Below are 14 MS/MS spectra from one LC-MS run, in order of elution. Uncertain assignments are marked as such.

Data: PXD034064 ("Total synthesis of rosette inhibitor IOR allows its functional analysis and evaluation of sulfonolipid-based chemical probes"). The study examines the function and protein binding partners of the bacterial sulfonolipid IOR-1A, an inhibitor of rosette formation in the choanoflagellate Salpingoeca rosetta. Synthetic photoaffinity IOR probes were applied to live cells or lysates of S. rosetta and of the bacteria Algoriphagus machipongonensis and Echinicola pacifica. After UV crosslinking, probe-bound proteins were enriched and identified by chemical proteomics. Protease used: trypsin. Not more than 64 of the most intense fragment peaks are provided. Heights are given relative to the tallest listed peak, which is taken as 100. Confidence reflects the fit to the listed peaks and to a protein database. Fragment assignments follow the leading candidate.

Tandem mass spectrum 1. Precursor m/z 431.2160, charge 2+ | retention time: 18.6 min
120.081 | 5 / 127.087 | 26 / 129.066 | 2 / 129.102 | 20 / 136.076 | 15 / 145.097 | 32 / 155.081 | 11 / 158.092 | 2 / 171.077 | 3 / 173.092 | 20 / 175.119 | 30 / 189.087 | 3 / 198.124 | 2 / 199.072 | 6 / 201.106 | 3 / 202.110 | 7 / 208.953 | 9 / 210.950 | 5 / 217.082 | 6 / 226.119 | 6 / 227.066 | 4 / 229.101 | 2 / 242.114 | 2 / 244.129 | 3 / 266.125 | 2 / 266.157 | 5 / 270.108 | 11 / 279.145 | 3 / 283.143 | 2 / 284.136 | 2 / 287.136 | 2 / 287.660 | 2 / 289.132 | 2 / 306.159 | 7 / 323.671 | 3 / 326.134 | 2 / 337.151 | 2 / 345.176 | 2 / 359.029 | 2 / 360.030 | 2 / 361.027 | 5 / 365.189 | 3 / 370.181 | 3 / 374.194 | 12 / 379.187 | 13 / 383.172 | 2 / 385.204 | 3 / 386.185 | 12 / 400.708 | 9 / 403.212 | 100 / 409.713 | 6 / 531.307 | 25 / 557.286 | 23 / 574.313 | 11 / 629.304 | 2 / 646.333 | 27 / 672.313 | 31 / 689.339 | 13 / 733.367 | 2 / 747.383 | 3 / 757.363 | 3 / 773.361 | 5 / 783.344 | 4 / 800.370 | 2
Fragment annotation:
  175.12 y_1 +R
  306.16 y_2 +M
  403.21 y_3 +P
  574.31 y_4 +K[Carbamyl]
  287.66 y_4^2
  689.34 y_5 +D
  345.18 y_5^2
  173.09 b_2 +AT
  158.09 y_1-NH3
  289.13 y_2-NH3
  385.20 y_3-H2O
  386.19 y_3-NH3
  557.29 y_4-NH3
  279.15 y_4-NH3^2
  672.31 y_5-NH3
  773.36 y_6-NH3
  155.08 b_2-H2O
  270.11 b_3-H2O
  145.10 a_2
  189.09 internal TD-CO
  199.07 internal TD-H2O
  201.11 internal PM-CO
  217.08 internal TD
  229.10 internal PM
  287.14 internal DK[Carbamyl]
Likeliest peptide: ATDK[Carbamyl]PMR (0.80) or [Carbamyl]-ATDKPMR (0.10)
The doubt is over which residue is modified.
Measured neutral mass: 860.417 Da

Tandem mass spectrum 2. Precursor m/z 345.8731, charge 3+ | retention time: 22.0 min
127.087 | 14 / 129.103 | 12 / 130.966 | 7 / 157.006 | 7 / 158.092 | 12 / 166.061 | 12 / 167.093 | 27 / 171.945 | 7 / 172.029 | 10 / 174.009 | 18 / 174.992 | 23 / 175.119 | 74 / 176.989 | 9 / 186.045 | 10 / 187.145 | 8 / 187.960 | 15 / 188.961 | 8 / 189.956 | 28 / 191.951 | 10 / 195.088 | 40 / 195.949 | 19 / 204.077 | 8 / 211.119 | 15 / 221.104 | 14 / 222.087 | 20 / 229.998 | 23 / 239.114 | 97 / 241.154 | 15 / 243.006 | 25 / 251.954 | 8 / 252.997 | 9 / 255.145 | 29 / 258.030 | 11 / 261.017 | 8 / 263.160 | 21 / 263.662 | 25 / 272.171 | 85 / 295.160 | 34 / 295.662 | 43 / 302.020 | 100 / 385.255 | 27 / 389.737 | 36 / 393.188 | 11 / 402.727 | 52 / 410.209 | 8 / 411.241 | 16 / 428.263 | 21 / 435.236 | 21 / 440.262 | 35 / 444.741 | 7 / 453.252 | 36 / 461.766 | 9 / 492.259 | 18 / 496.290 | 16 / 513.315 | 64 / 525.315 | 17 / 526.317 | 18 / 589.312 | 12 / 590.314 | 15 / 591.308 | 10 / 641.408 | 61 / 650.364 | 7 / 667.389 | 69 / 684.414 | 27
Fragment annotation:
  175.12 y_1 +R
  272.17 y_2 +P
  385.26 y_3 +L
  513.32 y_4 +Q
  684.41 y_5 +K[Carbamyl]
  411.24 y_6^2 +H
  461.77 y_7^2 +T
  158.09 y_1-NH3
  255.15 y_2-NH3
  496.29 y_4-NH3
  667.39 y_5-NH3
  402.73 y_6-NH3^2
  453.25 y_7-NH3^2
  187.15 a_2
Likeliest peptide: ITHK[Carbamyl]QLPR (0.70) or [Carbamyl]-ITHKQLPR (0.15) or anything else (0.15)
The doubt is over which residue is modified.
Measured neutral mass: 1034.597 Da

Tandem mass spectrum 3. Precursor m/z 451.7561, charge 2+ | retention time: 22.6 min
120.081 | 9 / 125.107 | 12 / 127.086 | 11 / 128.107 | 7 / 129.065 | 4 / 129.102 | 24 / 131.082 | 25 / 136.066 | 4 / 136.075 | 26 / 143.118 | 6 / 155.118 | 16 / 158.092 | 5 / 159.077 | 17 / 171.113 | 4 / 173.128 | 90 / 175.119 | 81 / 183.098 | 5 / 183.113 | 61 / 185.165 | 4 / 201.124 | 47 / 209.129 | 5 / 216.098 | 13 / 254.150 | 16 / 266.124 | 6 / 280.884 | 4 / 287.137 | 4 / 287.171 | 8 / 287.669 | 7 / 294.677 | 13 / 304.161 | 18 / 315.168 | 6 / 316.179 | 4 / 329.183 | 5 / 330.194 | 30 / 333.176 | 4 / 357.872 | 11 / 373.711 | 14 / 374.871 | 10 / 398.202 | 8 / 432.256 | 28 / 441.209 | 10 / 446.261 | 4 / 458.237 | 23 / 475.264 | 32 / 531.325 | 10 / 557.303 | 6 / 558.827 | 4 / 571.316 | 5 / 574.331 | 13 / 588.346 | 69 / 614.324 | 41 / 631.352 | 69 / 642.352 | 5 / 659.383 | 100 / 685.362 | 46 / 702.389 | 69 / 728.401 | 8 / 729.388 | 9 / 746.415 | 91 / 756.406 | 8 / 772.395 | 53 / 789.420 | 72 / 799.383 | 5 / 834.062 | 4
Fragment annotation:
  175.12 y_1 +R
  304.16 y_2 +E
  475.26 y_3 +K[Carbamyl]
  574.33 y_4 +V
  287.67 y_4^2
  631.35 y_5 +G
  316.18 y_5^2
  702.39 y_6 +A
  789.42 y_7 +S
  201.12 b_2 +LS
  329.18 b_4 +AG
  728.40 b_7 +VK[Carbamyl]E
  158.09 y_1-NH3
  287.14 y_2-NH3
  458.24 y_3-NH3
  557.30 y_4-NH3
  614.32 y_5-NH3
  685.36 y_6-NH3
  772.40 y_7-NH3
  183.11 b_2-H2O
  254.15 b_3-H2O
  173.13 a_2
  129.07 internal AG
  131.08 internal SA-CO
  159.08 internal SA
  216.10 internal SAG
  315.17 internal SAGV
Likeliest peptide: LSAGVK[Carbamyl]ER (0.85) or anything else (0.15)
Formula: C37H67N13O13; Monoisotopic mass: 901.4981 Da; Share of listed intensity explained: 59%; Bonds covered: 7 of 7; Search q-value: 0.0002; Measured neutral mass: 901.498 Da

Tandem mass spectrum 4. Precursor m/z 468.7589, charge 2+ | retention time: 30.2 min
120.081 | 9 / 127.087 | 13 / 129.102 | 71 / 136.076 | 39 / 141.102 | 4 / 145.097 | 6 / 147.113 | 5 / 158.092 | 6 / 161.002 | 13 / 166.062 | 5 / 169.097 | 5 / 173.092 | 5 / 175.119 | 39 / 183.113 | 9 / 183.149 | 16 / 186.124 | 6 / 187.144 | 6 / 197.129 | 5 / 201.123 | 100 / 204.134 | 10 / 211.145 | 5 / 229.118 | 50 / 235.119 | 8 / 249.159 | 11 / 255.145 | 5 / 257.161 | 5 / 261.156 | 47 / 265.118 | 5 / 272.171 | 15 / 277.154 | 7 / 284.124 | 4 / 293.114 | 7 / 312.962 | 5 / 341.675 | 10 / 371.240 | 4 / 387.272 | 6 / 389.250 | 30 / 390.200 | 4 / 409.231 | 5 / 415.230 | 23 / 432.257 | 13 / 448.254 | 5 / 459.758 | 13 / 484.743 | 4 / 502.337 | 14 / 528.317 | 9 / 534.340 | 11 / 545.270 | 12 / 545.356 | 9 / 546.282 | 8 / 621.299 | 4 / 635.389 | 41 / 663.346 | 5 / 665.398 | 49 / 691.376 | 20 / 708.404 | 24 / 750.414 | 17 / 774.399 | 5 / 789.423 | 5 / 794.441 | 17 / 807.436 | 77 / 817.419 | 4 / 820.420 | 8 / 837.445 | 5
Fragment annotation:
  147.11 y_1 +K
  204.13 y_2 +G
  261.16 y_3 +G
  432.26 y_4 +K[Carbamyl]
  708.40 y_6 +YL
  837.45 y_7 +E
  229.12 b_2 +VE
  129.10 y_1-H2O
  186.12 y_2-H2O
  415.23 y_4-NH3
  528.32 y_5-NH3
  691.38 y_6-NH3
  820.42 y_7-NH3
  201.12 a_2
  459.76 precursor-H2O^2
  448.25 internal YLK[Carbamyl]
  136.08 Imm-Y
Likeliest peptide: VEYLK[Carbamyl]GGK (0.85) or anything else (0.15)
Formula: C42H69N11O13; Monoisotopic mass: 935.5076 Da; Share of listed intensity explained: 44%; Bonds covered: 6 of 7; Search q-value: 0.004; Measured neutral mass: 935.503 Da

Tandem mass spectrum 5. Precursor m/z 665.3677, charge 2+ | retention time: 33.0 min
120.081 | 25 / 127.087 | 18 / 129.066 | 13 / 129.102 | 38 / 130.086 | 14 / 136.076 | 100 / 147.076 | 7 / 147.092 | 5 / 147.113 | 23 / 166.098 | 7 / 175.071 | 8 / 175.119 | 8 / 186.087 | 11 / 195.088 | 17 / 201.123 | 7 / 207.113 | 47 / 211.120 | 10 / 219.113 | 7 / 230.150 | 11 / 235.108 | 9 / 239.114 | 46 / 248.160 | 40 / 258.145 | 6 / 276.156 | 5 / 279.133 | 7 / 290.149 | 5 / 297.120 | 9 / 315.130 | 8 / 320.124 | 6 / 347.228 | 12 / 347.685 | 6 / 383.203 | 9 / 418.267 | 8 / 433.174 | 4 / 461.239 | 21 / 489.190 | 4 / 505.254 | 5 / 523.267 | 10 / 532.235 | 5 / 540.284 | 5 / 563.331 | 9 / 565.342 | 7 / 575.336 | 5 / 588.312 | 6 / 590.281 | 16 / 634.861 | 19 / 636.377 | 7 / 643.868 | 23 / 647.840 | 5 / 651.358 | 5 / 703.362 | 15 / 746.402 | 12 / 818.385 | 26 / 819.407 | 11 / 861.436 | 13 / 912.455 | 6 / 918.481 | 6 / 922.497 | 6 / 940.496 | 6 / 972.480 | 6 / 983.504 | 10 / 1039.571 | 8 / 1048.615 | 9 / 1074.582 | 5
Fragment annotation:
  147.11 y_1 +K
  248.16 y_2 +T
  347.23 y_3 +V
  418.27 y_4 +A
  636.38 y_6 +AF
  239.11 b_2 +HT
  523.27 b_5 +GQV
  347.69 b_6^2 +K[Carbamyl]
  383.20 b_7^2 +A
  983.50 b_9 +FA
  129.10 y_1-H2O
  130.09 y_1-NH3
  230.15 y_2-H2O
  1074.58 y_10-NH3
  505.25 b_5-H2O
  211.12 a_2
  290.15 internal AFA
  120.08 Imm-F
Likeliest peptide: HTGQVK[Carbamyl]AFAVTK (0.90)
Formula: C59H96N18O17; Monoisotopic mass: 1328.7201 Da; Share of listed intensity explained: 34%; Bonds covered: 8 of 11; Measured neutral mass: 1328.721 Da

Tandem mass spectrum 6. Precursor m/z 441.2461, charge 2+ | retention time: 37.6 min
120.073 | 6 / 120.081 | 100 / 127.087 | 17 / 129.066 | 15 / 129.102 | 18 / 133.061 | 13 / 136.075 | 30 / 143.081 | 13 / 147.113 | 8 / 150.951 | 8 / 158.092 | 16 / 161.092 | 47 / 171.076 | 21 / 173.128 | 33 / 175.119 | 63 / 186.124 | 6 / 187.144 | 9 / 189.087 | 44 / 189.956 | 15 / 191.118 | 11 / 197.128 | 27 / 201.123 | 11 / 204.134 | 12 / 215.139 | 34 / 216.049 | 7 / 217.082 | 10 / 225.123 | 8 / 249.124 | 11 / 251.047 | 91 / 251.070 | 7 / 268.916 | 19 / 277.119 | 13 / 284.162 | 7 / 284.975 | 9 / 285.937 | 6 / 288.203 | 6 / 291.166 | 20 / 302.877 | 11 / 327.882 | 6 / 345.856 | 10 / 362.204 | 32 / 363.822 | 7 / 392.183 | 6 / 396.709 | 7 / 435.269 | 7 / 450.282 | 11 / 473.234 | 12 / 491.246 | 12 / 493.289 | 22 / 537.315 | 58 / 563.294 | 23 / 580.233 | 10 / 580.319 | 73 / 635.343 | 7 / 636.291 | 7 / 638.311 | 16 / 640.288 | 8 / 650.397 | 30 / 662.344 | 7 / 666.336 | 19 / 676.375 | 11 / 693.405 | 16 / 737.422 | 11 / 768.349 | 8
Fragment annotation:
  175.12 y_1 +R
  493.29 y_3 +FK[Carbamyl]
  580.32 y_4 +S
  693.41 y_5 +I
  189.09 b_2 +TS
  158.09 y_1-NH3
  563.29 y_4-NH3
  676.38 y_5-NH3
  171.08 b_2-H2O
  284.16 b_3-H2O
  161.09 a_2
  120.08 Imm-F
Likeliest peptide: TSISFK[Carbamyl]R (0.85) or anything else (0.15)
Formula: C38H64N12O12; Monoisotopic mass: 880.4767 Da; Share of listed intensity explained: 36%; Bonds covered: 4 of 6; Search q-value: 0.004; Measured neutral mass: 880.478 Da

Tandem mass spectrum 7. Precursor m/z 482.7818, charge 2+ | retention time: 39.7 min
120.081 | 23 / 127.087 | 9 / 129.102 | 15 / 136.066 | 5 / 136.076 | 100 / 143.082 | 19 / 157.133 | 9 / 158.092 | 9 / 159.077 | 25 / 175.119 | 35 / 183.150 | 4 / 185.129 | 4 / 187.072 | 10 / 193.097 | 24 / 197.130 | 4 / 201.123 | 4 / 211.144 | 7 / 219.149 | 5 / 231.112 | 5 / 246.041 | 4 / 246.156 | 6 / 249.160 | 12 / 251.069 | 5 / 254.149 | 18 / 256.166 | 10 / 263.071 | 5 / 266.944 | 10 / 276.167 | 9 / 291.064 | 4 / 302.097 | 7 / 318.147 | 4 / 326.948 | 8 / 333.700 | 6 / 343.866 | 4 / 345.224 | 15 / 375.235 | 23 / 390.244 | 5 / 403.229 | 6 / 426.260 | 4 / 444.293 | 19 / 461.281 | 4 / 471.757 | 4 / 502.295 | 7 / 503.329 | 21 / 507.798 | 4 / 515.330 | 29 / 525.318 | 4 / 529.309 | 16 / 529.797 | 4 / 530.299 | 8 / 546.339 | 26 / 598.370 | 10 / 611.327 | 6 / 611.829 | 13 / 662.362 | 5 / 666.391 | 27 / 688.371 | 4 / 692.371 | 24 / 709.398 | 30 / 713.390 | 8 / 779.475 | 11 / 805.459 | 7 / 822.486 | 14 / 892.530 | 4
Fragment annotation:
  175.12 y_1 +R
  276.17 y_2 +T
  375.24 y_3 +V
  546.34 y_4 +K[Carbamyl]
  709.40 y_5 +Y
  822.49 y_6 +L
  143.08 b_2 +AA
  256.17 b_3 +L
  158.09 y_1-NH3
  529.31 y_4-NH3
  692.37 y_5-NH3
  805.46 y_6-NH3
  403.23 y_6-NH3^2
  157.13 internal AL-CO
  185.13 internal AL
  201.12 internal VT
  136.08 Imm-Y
Likeliest peptide: AALYK[Carbamyl]VTR (0.90)
Formula: C43H73N13O12; Monoisotopic mass: 963.5502 Da; Share of listed intensity explained: 44%; Bonds covered: 6 of 7; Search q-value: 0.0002; Measured neutral mass: 963.549 Da

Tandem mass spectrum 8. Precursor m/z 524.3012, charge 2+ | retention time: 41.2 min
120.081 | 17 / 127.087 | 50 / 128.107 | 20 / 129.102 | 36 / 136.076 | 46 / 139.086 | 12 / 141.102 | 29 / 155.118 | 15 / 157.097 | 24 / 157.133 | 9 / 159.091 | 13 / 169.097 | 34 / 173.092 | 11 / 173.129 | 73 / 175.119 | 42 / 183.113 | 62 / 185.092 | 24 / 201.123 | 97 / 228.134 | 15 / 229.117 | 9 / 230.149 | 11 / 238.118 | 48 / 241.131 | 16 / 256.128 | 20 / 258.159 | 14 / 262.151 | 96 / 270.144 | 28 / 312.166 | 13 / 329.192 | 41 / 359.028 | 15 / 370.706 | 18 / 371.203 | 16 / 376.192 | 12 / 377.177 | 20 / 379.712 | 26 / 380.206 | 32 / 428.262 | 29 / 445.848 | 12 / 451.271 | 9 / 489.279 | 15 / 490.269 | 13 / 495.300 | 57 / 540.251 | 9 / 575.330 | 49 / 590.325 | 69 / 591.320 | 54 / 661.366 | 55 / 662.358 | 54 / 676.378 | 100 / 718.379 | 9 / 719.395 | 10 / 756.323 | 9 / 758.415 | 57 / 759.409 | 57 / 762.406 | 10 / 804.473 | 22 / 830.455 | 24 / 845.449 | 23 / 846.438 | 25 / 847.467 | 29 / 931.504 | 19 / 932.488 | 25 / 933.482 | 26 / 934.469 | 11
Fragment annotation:
  175.12 y_1 +R
  329.19 y_3 +GP
  428.26 y_4 +V
  575.33 y_5 +F
  676.38 y_6 +T
  201.12 b_2 +VT
  312.17 y_3-NH3
  830.46 y_7-NH3
  931.50 y_8-NH3
  183.11 b_2-H2O
  228.13 b_4-H2O^2
  758.42 b_7-H2O
  759.41 b_7-NH3
  379.71 b_7-H2O^2
  380.21 b_7-NH3^2
  173.13 a_2
  129.10 internal VG-CO
  157.10 internal VG
  120.08 Imm-F
Likeliest peptide: VTK[Carbamyl]TFVGPR (0.90)
Formula: C47H78N14O13; Monoisotopic mass: 1046.5873 Da; Share of listed intensity explained: 42%; Bonds covered: 6 of 8; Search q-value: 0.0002; Measured neutral mass: 1046.588 Da

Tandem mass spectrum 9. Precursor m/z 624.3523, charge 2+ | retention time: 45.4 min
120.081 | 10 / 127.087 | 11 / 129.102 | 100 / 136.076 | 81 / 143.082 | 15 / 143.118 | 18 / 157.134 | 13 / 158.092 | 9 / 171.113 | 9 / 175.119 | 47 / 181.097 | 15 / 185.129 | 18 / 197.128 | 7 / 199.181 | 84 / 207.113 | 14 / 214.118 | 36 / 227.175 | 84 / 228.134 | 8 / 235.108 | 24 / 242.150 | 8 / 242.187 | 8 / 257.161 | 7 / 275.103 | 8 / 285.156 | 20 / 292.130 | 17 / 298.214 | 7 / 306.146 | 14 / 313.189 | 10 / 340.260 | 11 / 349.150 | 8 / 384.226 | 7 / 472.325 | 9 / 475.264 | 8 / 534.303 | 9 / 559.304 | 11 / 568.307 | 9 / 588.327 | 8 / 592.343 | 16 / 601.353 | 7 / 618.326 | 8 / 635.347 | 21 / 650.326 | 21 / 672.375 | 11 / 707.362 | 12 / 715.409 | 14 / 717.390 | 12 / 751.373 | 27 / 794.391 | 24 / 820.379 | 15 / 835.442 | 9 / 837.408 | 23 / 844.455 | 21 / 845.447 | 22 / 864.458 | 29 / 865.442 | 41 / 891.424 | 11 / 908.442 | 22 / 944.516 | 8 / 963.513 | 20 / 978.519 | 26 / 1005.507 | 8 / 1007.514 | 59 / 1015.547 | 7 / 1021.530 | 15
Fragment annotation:
  175.12 y_1 +R
  534.30 y_4 +STK[Carbamyl]
  635.35 y_5 +T
  837.41 y_7 +SD
  908.44 y_8 +A
  1021.53 y_9 +L
  227.18 b_2 +LL
  340.26 b_3 +L
  158.09 y_1-NH3
  618.33 y_5-NH3
  820.38 y_7-NH3
  891.42 y_8-NH3
  199.18 a_2
  298.21 internal LLA
Likeliest peptide: LLLASDTSTK[Carbamyl]R (0.90)
Formula: C52H94N16O19; Monoisotopic mass: 1246.6881 Da; Share of listed intensity explained: 28%; Bonds covered: 6 of 10; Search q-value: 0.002; Measured neutral mass: 1246.690 Da

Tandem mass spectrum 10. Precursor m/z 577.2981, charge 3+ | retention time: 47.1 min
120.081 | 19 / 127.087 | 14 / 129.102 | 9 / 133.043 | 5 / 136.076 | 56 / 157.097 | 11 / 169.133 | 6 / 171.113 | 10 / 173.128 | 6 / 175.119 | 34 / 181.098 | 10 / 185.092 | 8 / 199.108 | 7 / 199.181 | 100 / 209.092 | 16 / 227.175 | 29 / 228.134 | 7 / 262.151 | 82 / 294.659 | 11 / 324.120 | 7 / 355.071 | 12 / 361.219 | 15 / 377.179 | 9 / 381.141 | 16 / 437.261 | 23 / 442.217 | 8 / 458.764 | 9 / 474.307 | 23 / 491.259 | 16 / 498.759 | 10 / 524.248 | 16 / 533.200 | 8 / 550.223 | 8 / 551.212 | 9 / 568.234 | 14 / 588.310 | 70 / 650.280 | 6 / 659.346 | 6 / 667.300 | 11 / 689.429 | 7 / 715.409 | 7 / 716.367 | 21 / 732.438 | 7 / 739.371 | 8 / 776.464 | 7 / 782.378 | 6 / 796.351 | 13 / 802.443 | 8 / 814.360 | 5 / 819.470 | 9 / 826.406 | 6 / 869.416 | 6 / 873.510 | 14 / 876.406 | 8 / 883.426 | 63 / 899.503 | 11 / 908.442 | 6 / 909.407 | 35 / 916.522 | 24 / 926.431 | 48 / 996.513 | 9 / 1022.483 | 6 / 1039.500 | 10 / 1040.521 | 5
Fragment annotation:
  175.12 y_1 +R
  262.15 y_2 +S
  361.22 y_3 +V
  474.31 y_4 +L
  732.44 y_6 +SK[Carbamyl]
  819.47 y_7 +S
  916.52 y_8 +P
  458.76 y_8^2
  814.36 b_8
  715.41 y_6-NH3
  802.44 y_7-NH3
  899.50 y_8-NH3
  209.09 b_2-NH3
  324.12 b_3-NH3
  381.14 b_4-NH3
  568.23 b_6-H2O
  667.30 b_7-H2O
  796.35 b_8-H2O
Likeliest peptide: QPDGSTVEPSSK[Carbamyl]LVSR (0.40) or anything else (0.60)
Measured neutral mass: 1728.872 Da

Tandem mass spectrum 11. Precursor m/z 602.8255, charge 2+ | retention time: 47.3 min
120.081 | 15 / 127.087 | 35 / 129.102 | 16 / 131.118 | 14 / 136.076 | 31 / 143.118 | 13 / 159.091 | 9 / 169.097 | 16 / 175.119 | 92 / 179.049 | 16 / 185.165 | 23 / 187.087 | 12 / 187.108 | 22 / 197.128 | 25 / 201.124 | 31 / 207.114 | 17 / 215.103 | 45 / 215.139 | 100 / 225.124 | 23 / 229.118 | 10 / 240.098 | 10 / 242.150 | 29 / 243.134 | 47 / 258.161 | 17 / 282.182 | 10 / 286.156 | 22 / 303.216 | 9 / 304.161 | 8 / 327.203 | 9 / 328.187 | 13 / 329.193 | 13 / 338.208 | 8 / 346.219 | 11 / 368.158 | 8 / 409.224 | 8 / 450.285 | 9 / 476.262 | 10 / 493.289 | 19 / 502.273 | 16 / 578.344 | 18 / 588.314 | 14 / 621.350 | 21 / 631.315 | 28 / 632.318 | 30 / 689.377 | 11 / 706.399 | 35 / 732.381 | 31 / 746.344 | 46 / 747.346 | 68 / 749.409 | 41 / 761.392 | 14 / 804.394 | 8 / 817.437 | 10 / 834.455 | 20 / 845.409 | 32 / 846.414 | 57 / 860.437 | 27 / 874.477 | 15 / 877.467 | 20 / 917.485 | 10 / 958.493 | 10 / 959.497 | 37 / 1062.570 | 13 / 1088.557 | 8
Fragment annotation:
  175.12 y_1 +R
  346.22 y_2 +K[Carbamyl]
  493.29 y_3 +F
  621.35 y_4 +Q
  749.41 y_5 +Q
  877.47 y_6 +Q
  215.10 b_2 +VD
  328.19 b_3 +L
  329.19 y_2-NH3
  476.26 y_3-NH3
  732.38 y_5-NH3
  860.44 y_6-NH3
  1088.56 y_8-NH3
  187.11 a_2
  120.08 Imm-F
Likeliest peptide: VDLQQQFK[Carbamyl]R (0.90)
Formula: C52H85N17O16; Monoisotopic mass: 1203.6360 Da; Share of listed intensity explained: 26%; Bonds covered: 7 of 8; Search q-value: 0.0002; Measured neutral mass: 1203.636 Da

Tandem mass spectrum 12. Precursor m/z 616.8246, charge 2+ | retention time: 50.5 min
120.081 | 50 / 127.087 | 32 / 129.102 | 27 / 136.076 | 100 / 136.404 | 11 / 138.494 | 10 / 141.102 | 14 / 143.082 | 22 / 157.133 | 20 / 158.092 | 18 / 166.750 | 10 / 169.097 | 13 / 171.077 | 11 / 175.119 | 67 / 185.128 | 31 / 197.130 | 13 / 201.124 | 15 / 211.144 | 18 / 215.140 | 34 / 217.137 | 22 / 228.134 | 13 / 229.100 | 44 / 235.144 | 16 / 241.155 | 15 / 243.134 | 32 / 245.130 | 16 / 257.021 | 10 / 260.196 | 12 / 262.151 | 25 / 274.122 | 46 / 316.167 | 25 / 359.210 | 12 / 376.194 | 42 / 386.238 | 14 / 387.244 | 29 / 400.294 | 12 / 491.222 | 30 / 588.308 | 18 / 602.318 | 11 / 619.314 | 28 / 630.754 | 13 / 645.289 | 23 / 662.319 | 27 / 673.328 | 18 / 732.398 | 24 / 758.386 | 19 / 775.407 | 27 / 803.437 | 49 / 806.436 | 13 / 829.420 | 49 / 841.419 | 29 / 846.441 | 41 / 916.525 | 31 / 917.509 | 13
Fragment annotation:
  175.12 y_1 +R
  376.19 y_4 +SGG
  491.22 y_5 +D
  662.32 y_6 +K[Carbamyl]
  775.41 y_7 +L
  846.44 y_8 +A
  143.08 b_2 +AA
  274.12 b_3 +M
  158.09 y_1-NH3
  645.29 y_6-NH3
  758.39 y_7-NH3
  829.42 y_8-NH3
  316.17 internal AML
Likeliest peptide: AAMLALK[Carbamyl]DSGGR (0.85) or anything else (0.15)
Formula: C50H89N17O17S; Monoisotopic mass: 1231.6343 Da; Share of listed intensity explained: 32%; Bonds covered: 8 of 11; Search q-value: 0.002; Measured neutral mass: 1231.635 Da

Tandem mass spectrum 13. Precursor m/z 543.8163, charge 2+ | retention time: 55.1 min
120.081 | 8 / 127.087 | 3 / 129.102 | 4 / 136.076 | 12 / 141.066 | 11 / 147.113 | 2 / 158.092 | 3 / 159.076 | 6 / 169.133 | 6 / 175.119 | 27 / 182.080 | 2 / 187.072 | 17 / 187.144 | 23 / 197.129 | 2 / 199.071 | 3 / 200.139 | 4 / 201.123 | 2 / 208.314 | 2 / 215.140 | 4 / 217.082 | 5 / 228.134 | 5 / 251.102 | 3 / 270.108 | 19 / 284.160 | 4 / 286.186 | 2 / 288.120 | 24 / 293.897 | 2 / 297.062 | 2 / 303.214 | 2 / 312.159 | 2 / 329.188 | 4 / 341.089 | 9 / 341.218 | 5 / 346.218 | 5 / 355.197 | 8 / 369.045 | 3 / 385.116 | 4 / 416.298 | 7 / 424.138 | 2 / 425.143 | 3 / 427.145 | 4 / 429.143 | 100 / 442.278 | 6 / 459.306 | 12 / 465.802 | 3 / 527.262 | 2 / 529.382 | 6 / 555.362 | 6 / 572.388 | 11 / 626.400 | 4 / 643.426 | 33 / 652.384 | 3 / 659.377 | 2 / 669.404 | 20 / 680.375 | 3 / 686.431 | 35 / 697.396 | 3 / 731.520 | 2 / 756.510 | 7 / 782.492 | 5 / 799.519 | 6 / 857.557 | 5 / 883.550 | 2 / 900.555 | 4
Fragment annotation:
  175.12 y_1 +R
  346.22 y_2 +K[Carbamyl]
  459.31 y_3 +L
  572.39 y_4 +L
  686.43 y_5 +N
  799.52 y_6 +I
  900.56 y_7 +T
  187.07 b_2 +AD
  288.12 b_3 +T
  158.09 y_1-NH3
  442.28 y_3-NH3
  555.36 y_4-NH3
  669.40 y_5-NH3
  782.49 y_6-NH3
  270.11 b_3-H2O
  159.08 a_2
  341.22 internal INL
Likeliest peptide: ADTINLLK[Carbamyl]R (0.90)
Formula: C46H83N15O15; Monoisotopic mass: 1085.6193 Da; Share of listed intensity explained: 38%; Bonds covered: 7 of 8; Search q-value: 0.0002; Measured neutral mass: 1085.618 Da

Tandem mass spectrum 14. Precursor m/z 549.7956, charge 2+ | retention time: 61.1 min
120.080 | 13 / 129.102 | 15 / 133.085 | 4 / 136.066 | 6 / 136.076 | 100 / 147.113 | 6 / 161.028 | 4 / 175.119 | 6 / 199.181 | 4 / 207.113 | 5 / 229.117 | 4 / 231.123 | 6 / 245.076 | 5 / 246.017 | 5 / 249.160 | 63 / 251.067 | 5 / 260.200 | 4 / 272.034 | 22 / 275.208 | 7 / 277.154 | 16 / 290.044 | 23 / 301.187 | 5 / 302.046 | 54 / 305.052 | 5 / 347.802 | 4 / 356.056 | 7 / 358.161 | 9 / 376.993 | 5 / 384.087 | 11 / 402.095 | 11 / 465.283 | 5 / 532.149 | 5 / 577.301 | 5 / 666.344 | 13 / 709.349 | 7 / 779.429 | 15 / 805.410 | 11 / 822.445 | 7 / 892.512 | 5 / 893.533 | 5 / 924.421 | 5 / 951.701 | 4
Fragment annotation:
  147.11 y_1 +K
  465.28 y_3 +FK[Carbamyl]
  709.35 y_5 +DE
  822.45 y_6 +I
  277.15 b_2 +YL
  129.10 y_1-H2O
  301.19 y_2-NH3
  577.30 y_4-NH3
  805.41 y_6-NH3
  249.16 a_2
  229.12 internal ID
  245.08 internal DE
  358.16 internal IDE
  120.08 Imm-F
  136.08 Imm-Y
Likeliest peptide: YLIDEFK[Carbamyl]K (0.55) or anything else (0.45)
Measured neutral mass: 1097.577 Da